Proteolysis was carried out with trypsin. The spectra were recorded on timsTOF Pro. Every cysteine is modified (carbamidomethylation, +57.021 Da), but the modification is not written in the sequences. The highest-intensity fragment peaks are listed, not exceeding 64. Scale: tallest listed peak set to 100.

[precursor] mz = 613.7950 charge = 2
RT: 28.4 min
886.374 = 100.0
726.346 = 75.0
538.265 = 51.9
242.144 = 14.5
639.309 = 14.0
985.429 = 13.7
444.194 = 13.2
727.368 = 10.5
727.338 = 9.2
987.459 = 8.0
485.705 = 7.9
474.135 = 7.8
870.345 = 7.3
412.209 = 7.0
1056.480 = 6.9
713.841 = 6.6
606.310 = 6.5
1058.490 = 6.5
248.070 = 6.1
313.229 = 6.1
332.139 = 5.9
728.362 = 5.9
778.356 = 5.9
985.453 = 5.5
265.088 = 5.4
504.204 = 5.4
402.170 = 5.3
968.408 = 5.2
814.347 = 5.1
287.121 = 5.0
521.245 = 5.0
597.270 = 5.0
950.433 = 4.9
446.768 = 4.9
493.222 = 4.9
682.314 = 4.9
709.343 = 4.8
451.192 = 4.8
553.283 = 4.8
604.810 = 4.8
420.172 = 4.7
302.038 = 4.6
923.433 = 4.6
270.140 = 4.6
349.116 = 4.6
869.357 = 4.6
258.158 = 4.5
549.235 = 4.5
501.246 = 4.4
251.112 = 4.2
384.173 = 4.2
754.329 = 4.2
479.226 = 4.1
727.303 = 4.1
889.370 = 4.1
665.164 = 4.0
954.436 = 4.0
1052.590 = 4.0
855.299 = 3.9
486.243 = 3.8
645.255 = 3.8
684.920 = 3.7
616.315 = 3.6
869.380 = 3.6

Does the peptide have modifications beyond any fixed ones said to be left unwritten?
Negative.

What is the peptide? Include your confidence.
GLAVCSTPHER, 0.99

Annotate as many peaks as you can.
242.144: b3
349.116: internal CST
493.222: y8²⁺
501.246: b5
521.245: y4-NH3
538.265: y4
639.309: y5
726.346: y6
869.357: y7-NH3
886.374: y7
923.433: b9
968.408: y8-NH3
985.453: y8
1056.480: y9

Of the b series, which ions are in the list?
b3, b5 and b9.

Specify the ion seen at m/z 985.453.
Ion: y8. m/z: 985.453. Corresponds to the last 8 residues (VCSTPHER), charge 1+.

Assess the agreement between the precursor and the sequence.
From the calculated m/z, 613.8010, an error of -9.7 ppm follows.

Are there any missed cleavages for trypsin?
Zero.